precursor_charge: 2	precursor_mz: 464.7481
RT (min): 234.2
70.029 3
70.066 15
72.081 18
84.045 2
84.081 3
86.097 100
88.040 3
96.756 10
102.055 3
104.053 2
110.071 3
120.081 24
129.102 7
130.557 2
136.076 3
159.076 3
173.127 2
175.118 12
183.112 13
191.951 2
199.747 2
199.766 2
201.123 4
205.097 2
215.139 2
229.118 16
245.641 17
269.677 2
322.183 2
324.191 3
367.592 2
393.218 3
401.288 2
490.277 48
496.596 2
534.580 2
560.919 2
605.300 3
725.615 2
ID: (pyro)-QVLDPAFR
Reliability: firm, 98%
Elemental formula: C43H65N11O12; Theoretical neutral mass: 927.4814 Da; Precursor mass error: +0.2 ppm; Matched intensity: 82%; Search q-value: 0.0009; From protein: Elongation factor 1-gamma (TRIADDRAFT_63207, B3RJK0)
Labelled peaks: 70.066 [imm P]; 72.081 [imm V]; 84.045 [a1]; 86.097 [imm L/I]; 88.040 [imm D]; 120.081 [imm F]; 175.118 [y1]; 183.112 [a2]; 201.123 [int LD-CO]; 229.118 [int LD]; 245.641 [y4++]; 322.183 [y2]; 324.191 [b3]; 393.218 [y3]; 490.277 [y4]; 605.300 [y5]

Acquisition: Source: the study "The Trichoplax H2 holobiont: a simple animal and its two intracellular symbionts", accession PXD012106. Organism of origin: Trichoplax sp. H2. Sample details: material: whole animals. Enzyme: trypsin. Fragmentation by HCD; spectra measured on Q Exactive.